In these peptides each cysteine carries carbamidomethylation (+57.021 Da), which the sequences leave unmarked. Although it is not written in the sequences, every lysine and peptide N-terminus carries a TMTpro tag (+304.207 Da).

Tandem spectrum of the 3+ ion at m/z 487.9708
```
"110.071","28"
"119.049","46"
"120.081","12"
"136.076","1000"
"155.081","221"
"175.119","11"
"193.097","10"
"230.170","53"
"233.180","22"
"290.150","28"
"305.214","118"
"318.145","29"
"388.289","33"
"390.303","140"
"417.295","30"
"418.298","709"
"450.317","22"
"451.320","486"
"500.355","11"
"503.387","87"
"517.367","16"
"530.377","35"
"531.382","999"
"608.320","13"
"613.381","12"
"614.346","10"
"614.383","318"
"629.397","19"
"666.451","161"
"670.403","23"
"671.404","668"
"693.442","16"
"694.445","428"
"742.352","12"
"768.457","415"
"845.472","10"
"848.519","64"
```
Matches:
1) LLYPGYK - very high
Backbone bonds with an ion: 6 of 6; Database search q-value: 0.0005; Stretches of unproven order: none
Identified fragments:
y1	451.320
y2	614.383
y3	671.404
y4	768.457
b1	418.298
b2	531.382
b3	694.445
b5	848.519
a1	390.303
a2	503.387
a3	666.451
internal PG	155.081
internal YPG	318.145
Y immonium	136.076
whole tag	305.214

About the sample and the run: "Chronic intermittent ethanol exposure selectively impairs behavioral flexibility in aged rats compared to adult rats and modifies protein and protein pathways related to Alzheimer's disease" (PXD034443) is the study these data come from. The sample is from Rattus norvegicus. The sample: material: hippocampus; time: young adult (8 weeks old at start); tmt mix: ethanol gavage and water gavage rats; fraction: 23. Protein digestion was performed with trypsin. Data acquired on Q Exactive HF.